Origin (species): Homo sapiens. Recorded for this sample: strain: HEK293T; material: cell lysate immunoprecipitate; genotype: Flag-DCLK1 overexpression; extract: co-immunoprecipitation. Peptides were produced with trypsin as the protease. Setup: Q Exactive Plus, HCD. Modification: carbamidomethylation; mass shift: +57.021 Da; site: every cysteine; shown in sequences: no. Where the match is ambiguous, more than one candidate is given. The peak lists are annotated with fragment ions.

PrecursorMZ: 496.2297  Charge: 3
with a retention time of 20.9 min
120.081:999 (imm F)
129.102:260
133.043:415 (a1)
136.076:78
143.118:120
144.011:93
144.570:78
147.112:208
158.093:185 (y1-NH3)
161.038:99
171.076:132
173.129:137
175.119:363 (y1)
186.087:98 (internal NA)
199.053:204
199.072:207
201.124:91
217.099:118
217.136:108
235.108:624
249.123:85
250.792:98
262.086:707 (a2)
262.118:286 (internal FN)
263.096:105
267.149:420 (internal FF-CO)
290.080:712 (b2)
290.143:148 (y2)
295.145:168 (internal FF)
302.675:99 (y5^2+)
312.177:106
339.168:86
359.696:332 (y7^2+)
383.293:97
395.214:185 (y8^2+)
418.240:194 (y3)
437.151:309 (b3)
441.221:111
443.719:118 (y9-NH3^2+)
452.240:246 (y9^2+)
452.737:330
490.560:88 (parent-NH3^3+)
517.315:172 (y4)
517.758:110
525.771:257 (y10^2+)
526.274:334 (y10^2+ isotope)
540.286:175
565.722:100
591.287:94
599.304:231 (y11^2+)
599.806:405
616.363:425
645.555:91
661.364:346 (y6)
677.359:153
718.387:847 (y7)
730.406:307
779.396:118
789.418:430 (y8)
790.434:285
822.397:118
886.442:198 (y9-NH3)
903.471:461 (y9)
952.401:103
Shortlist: {"CEFFNAGGSVKDR": "confident, 99%"}
Modifications: only the fixed ones | Calculated monoisotopic mass: 1485.6671 Da | Matched intensity: 61% | Bonds covered: 11 of 12 | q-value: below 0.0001 | Protein: Cystathionine beta-synthase (CBS, P35520) | Position in protein: 109-121 | Species: Homo sapiens | Neutral mass: 1485.667 Da